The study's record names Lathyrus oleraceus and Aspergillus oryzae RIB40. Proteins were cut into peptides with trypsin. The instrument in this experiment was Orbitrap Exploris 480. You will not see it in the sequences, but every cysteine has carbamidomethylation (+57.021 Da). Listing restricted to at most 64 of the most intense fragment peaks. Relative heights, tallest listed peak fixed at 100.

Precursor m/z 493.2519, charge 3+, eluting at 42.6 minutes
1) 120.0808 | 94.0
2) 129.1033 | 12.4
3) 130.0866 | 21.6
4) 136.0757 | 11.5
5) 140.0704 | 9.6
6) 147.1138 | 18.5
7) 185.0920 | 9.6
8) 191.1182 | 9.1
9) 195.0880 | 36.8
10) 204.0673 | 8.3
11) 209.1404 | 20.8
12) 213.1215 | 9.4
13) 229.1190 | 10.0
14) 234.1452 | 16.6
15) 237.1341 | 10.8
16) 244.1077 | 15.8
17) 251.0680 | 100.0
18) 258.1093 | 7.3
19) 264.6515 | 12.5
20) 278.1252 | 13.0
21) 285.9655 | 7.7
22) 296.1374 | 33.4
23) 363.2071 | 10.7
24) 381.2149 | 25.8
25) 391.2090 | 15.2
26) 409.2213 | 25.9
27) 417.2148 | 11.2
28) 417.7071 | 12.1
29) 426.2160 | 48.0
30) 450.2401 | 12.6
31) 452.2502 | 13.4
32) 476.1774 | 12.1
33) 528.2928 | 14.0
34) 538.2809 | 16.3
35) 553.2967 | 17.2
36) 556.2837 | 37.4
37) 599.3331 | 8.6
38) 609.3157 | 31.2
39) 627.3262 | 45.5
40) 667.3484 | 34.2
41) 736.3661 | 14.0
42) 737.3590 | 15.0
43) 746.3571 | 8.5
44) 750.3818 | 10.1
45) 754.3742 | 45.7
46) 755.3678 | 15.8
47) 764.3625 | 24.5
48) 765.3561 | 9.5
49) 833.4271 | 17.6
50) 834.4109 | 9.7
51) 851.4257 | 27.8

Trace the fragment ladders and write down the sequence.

A precursor at m/z 493.2519 with charge 3+ means a neutral mass of 1476.734 Da.

y ladder, starting at 19.018 for water plus a proton, read from the C-terminus:
y1 147.1138: +128.0960 = K
y2 234.1452: +87.0314 = S
y3 381.2149: +147.0697 = F
y4 452.2502: +71.0353 = A
y5 553.2967: +101.0465 = T
y6 667.3484: +114.0517 = N
y7 754.3742: +87.0258 = S
y8 851.4257: +97.0515 = P
Last y -> MH+ (whole peptide): 626.32 = a gap of unknown composition

From the N-terminus, the b series, with one proton (1.007) as its origin:
b2 195.0880: +194.0807 = possibly G + H
b3 296.1374: +101.0494 = T
b4 409.2213: +113.0839 = L/I
b5 556.2837: +147.0624 = F
b6 627.3262: +71.0425 = A

From these steps alone: {194.0807}TLFAPSNTAFSK. Any L could be I.

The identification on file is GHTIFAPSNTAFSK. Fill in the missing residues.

194.0807: GH, 194.080 by calculation
Total: 1476.736 Da calculated, 1476.734 Da from the precursor.

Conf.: confident
What each peak is: 147.1138 -> y1 +K, 234.1452 -> y2 +S, 381.2149 -> y3 +F, 452.2502 -> y4 +A, 553.2967 -> y5 +T, 667.3484 -> y6 +N, 754.3742 -> y7 +S, 851.4257 -> y8 +P, 426.2160 -> y8(2+), 195.0880 -> b2 +GH, 296.1374 -> b3 +T, 409.2213 -> b4 +I, 556.2837 -> b5 +F, 627.3262 -> b6 +A, 129.1033 -> y1-H2O, 130.0866 -> y1-NH3, 363.2071 -> y3-H2O, 736.3661 -> y7-H2O, 737.3590 -> y7-NH3, 833.4271 -> y8-H2O, 834.4109 -> y8-NH3, 417.2148 -> y8-H2O(2+), 417.7071 -> y8-NH3(2+), 278.1252 -> b3-H2O, 391.2090 -> b4-H2O, 538.2809 -> b5-H2O, 609.3157 -> b6-H2O, 528.2928 -> a5, 599.3331 -> a6, 185.0920 -> PS internal, 120.0808 -> immonium F